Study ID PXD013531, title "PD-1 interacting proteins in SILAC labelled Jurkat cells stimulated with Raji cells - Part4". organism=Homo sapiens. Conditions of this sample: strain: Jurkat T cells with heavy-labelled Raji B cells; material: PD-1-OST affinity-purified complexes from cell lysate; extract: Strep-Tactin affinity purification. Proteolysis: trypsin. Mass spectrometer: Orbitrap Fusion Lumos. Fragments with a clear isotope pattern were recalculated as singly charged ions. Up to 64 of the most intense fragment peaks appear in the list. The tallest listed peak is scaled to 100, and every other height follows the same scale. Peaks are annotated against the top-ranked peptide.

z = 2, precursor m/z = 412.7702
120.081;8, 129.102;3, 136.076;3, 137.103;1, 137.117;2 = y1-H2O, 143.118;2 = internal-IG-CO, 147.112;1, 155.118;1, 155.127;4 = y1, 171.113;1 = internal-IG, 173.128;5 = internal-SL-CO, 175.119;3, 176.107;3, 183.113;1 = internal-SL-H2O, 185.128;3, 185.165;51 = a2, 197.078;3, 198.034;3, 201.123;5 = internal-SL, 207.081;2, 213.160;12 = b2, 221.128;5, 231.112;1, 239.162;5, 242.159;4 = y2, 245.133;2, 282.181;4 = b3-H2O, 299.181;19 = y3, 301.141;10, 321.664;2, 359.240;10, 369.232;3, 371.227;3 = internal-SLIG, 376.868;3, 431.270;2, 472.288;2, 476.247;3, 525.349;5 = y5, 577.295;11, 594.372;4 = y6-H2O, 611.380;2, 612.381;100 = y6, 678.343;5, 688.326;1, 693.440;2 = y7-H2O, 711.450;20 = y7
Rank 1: LVSLIGSK(+8.01)
Confidence: 99%
Calculated mass: 823.5259 Da
Intensity explained: 71%
Bonds covered: 6 of 7
From protein: Proteasome subunit alpha type-1 (PSMA1, P25786)
Species: Homo sapiens
Measured neutral mass: 823.526 Da